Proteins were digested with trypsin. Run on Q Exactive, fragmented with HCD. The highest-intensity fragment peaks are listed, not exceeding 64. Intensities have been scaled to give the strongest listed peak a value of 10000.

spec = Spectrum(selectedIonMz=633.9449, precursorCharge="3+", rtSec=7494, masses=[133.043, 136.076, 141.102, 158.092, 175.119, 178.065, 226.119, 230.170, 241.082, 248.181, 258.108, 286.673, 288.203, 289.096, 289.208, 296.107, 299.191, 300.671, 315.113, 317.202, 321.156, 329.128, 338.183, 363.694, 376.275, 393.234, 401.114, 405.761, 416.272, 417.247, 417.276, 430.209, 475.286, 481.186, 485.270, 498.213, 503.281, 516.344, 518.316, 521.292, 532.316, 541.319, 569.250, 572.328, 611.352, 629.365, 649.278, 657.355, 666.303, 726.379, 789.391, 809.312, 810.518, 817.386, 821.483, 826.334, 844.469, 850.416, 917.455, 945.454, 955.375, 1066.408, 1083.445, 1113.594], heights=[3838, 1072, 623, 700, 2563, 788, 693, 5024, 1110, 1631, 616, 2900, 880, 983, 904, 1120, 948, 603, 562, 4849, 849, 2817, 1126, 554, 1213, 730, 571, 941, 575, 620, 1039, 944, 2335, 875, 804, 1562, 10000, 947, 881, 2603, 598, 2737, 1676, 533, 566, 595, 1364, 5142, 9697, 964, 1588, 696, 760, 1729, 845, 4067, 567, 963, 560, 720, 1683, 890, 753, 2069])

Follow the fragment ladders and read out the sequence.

Precursor: m/z 633.9449; charge: 3+; neutral mass: 1898.813 Da.

y series (read from the C-terminus; start 19.018, water plus a proton):
y1 175.119: +156.101 = R
y2 338.183: +163.064 = Y
y3 498.213: +160.030 = C(+57.02)
y4 569.250: +71.037 = A
y5 666.303: +97.053 = P
y6 826.334: +160.031 = C(+57.02)
y7 955.375: +129.041 = E
MH+ minus the last y ion: 944.45 = an unassigned stretch

The b-ion series, read from the N-terminus, with a start of 1.007 (one proton):
b1 317.202: +316.195 = S with the terminal +229.16
b2 503.281: +186.079 = W
b4 657.355: +154.074 = possibly G + P (order not shown)
b5 817.386: +160.031 = C(+57.02)
b6 945.454: +128.068 = Q

These steps get as far as (tmt)-SW<gap 154.074>C(cam)QEC(cam)PAC(cam)YR, leaving the gaps open.

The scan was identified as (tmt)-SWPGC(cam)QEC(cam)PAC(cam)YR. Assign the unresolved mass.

154.074 = PG (calculated 154.074)
Total: 1898.806 Da calculated, 1898.813 Da from the precursor.

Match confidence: 99%
Annotation: 175.12 y1 +R, 338.18 y2 +Y, 498.21 y3 +C(cam), 569.25 y4 +A, 666.30 y5 +P, 826.33 y6 +C(cam), 955.38 y7 +E, 317.20 b1 +(tmt)-S, 503.28 b2 +W, 657.36 b4 +PG, 817.39 b5 +C(cam), 945.45 b6 +Q, 158.09 y1-NH3, 321.16 y2-NH3, 481.19 y3-NH3, 649.28 y5-NH3, 809.31 y6-NH3, 1066.41 y8-NH3, 485.27 b2-H2O, 289.21 a1, 475.29 a2, 629.37 a4, 789.39 a5, 917.46 a6, 258.11 int. QE, 289.10 int. C(cam)Q, 315.11 int. PGC(cam), 329.13 int. C(cam)PA, 133.04 immonium C(cam), 136.08 immonium Y, 230.17 cleaved tag